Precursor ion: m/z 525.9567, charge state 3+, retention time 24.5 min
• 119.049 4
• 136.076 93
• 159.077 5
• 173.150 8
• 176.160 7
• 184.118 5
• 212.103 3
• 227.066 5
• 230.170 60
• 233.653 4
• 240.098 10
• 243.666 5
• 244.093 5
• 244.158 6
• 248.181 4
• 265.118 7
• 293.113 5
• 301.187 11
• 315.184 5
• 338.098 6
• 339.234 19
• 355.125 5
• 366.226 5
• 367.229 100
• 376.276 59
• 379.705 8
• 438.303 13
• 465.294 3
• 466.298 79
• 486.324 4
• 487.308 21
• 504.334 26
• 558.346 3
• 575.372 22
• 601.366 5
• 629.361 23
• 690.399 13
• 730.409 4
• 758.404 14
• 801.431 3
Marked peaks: imm Y = 136.08, b1²⁺ = 184.12, tag ion = 230.17, b2²⁺ = 233.65, int QD = 244.09, y2-NH3²⁺ = 244.16, int YE-CO = 265.12, int YE = 293.11, b3²⁺ = 315.18, a1 = 339.23, b1 = 367.23, y1 = 376.28, b4²⁺ = 379.71, a2 = 438.30, b2 = 466.30, y2-H2O = 486.32, y2-NH3 = 487.31, y2 = 504.33, y3-NH3 = 558.35, y3 = 575.37, a3 = 601.37, b3 = 629.36, y4 = 690.40, a4 = 730.41, b4 = 758.40, y5-NH3 = 801.43
Matches:
  [TMT6plex]-HVYEQDAQK[TMT6plex] (prob. 0.99)
Modified residues: a TMT 6/10/11-plex tag on the N-terminus and a TMT 6/10/11-plex tag on K9; Elemental formula: C64[13C]8H112N16[15N]2O21; Calculated monoisotopic mass: 1574.8459 Da; Share of listed intensity explained: 88%; Backbone bonds with an ion: 8 of 8; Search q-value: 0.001; Neutral mass: 1574.848 Da

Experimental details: The specimen is from Plasmodium falciparum. Conditions of this sample: run type: fraction series; material: live cells; treatment: SC83288 dose series and vehicle (DMSO); thermal challenge temperature: 37 °C; TMT channels: 10-point SC83288 concentration range and DMSO; fraction: 8. enzyme=trypsin. Fragment spectra were generated by HCD and measured on Q Exactive.